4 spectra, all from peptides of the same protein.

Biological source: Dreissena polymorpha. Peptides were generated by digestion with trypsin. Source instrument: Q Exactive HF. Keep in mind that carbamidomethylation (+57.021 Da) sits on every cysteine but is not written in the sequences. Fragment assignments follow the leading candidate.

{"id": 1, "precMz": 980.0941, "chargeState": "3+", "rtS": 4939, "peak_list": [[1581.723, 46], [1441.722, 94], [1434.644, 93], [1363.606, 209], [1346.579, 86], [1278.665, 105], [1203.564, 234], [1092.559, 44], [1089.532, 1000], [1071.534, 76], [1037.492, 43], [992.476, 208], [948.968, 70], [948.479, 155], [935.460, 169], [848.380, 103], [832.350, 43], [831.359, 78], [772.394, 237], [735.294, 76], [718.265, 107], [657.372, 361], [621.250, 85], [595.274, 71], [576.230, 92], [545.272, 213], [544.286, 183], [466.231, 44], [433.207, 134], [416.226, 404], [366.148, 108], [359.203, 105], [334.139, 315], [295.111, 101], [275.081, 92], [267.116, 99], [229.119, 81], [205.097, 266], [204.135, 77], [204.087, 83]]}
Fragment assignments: b2 229.119, M(ox)F-CO internal 267.116, CN internal 275.081, M(ox)F internal 295.111, y3 359.203, FAM(ox) internal 366.148, y4 416.226, y5 544.286, y10++ 545.272, b5 621.250, y6 657.372, b6-NH3 718.265, b6 735.294, y7 772.394, b7-NH3 831.359, b7 848.380, y8 935.460, y9 992.476, y10 1089.532, y12-NH3 1346.579, y12 1363.606, y13 1434.644, y14 1581.723
Peptide matches: {"LDDNYNIGSFAM(ox)FACNPGYDLQGPSR": 0.99}

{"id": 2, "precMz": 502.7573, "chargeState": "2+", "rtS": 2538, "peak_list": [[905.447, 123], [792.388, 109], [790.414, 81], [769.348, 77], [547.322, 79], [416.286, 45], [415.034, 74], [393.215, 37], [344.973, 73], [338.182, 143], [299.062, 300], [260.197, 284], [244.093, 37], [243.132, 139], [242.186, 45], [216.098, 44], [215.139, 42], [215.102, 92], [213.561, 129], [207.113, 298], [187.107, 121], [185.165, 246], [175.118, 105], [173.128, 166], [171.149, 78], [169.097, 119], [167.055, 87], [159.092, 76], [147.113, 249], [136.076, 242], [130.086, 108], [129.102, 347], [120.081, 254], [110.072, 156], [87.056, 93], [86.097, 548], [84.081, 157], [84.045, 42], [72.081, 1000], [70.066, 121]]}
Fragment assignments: V immonium 72.081, E-H2O immonium 84.045, K-NH3 immonium 84.081, L/I immonium 86.097, N immonium 87.056, y1-H2O 129.102, y1-NH3 130.086, y1 147.113, a2 187.107, b2 215.102, NE-CO internal 216.098, y2-H2O 242.186, NE internal 244.093, y2 260.197, y4 416.286, y5 547.322, y7 790.414, y8 905.447
Peptide matches: {"VDNEMGVLK": 0.99}

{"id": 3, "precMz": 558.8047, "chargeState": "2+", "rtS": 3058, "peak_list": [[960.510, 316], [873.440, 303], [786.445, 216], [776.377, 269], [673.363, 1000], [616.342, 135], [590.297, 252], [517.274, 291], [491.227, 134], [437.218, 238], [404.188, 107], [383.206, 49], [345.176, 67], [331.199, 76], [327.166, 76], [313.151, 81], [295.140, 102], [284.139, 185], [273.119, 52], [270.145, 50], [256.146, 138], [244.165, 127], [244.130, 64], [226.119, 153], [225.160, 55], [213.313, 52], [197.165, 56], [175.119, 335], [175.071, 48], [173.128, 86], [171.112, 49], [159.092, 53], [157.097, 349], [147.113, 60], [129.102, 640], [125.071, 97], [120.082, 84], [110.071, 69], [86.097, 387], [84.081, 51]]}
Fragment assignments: L/I immonium 86.097, a2 129.102, b2 157.097, LG internal 171.112, SS internal 175.071, y1 175.119, b3-H2O 226.119, b3 244.130, y2-NH3 273.119, b4-H2O 313.151, SSLG internal 345.176, y3 404.188, y4 517.274, y5 616.342, y6 673.363, y7 786.445, y9 960.510
Peptide matches: {"GVSSLGVLNDR": 0.99}

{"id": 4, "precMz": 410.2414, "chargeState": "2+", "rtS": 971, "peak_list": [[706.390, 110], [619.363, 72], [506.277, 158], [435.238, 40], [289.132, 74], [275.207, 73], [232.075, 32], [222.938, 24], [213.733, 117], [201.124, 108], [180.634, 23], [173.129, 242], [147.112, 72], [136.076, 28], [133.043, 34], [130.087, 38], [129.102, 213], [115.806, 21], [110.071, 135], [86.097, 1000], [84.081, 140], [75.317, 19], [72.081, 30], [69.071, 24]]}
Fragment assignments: K-NH3 immonium 84.081, L/I immonium 86.097, y1-H2O 129.102, y1-NH3 130.087, C(cam) immonium 133.043, y1 147.112, a2 173.129, b2 201.124, AC internal 232.075, y2 275.207, CK internal 289.132, y3 435.238, y4 506.277, y5 619.363, y6 706.390
Peptide matches: {"ISIACKK": 0.99}

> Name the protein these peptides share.
Sushi, von Willebrand factor type A, EGF and pentraxin domain-containing protein 1 (DPMN_153624, A0A9D4J685).

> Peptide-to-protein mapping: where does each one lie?
LDDNYNIGSFAMFACNPGYDLQGPSR (96-121), GVSSLGVLNDR (385-395), VDNEMGVLK (472-480), ISIACKK (559-565).

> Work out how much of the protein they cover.
53 of 1313 residues, which is 4%.